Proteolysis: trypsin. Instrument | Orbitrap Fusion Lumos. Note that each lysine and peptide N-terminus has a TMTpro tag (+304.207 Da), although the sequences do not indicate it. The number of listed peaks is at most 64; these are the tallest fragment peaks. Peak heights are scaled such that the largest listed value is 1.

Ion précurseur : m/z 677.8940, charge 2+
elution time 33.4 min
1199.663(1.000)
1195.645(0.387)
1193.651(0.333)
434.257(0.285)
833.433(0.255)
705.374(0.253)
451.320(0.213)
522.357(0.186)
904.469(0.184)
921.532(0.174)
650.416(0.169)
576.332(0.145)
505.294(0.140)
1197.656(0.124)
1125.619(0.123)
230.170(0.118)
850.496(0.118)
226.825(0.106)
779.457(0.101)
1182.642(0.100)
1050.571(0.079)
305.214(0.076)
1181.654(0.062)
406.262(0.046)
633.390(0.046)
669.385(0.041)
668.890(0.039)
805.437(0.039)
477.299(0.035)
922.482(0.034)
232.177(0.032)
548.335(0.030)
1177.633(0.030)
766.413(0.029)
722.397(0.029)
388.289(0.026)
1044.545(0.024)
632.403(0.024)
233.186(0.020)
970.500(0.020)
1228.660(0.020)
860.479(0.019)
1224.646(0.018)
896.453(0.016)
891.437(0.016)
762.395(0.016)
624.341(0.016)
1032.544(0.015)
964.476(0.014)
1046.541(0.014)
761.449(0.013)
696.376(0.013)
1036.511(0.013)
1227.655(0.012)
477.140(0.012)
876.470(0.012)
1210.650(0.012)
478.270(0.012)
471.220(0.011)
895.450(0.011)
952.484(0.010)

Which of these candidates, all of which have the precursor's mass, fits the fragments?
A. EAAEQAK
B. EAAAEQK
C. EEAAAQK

The peptide is EAAEQAK (A).

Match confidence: 0.99
Explained peaks: 305.214 tag ion; 406.262 a1; 434.257 b1; 451.320 y1; 477.299 a2; 505.294 b2; 522.357 y2; 548.335 a3; 576.332 b3; 632.403 y3-H2O; 633.390 y3-NH3; 650.416 y3; 668.890 prec-H2O++; 669.385 prec-NH3++; 705.374 b4; 761.449 y4-H2O; 779.457 y4; 805.437 a5; 833.433 b5; 850.496 y5; 876.470 a6; 904.469 b6; 921.532 y6